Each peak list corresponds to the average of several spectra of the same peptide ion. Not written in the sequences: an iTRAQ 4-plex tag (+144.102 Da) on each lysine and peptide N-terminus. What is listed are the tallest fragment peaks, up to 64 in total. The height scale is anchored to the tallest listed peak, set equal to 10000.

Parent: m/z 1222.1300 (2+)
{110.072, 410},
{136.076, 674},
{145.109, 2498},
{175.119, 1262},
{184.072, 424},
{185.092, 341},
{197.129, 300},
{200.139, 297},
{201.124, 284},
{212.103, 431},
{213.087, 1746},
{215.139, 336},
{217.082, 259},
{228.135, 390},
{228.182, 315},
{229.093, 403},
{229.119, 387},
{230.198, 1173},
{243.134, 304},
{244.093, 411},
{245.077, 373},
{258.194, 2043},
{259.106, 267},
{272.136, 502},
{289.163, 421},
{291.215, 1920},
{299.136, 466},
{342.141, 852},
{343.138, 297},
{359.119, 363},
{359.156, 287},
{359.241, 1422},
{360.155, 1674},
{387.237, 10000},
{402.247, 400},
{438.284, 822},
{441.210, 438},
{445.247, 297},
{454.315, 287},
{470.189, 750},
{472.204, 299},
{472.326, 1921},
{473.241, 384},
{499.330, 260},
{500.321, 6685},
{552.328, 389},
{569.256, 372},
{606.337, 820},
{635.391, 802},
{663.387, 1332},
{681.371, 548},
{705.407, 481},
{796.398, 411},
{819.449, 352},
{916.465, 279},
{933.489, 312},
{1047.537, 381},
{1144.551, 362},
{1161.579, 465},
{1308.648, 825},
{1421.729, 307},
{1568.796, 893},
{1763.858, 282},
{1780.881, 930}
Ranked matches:
  LEIYPDFIFNNNNVGFINR (99%)
Chemical formula: C111[13C]3H167N28[15N]O31 | Monoisotopic mass: 2442.2454 Da | Explained intensity: 78% | Cleavages seen: 16 of 18
Interpreted peaks:
387.237 b2
500.321 b3
145.109 tag ion
258.194 b1
472.326 a3
213.087 internal PD
360.155 internal PDF
359.241 a2
663.387 b4
175.119 y1
230.198 a1
1780.881 y15
1568.796 y13
1308.648 y11
606.337 y5
635.391 a4
136.076 imm Y
272.136 y2-NH3
705.407 y6
1161.579 y10
289.163 y2
229.093 internal NN
402.247 y3
228.135 internal IN
473.241 internal PDFI
1047.537 y9
1144.551 y10-NH3
819.449 y7
185.092 internal PD-CO
215.139 internal EI-CO
933.489 y8
1421.729 y12
243.134 internal EI
343.138 internal NNN
200.139 internal IN-CO
1763.858 y15-NH3
916.465 y8-NH3

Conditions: Origin (species): Plasmodium falciparum. MS/MS fragmentation: HCD.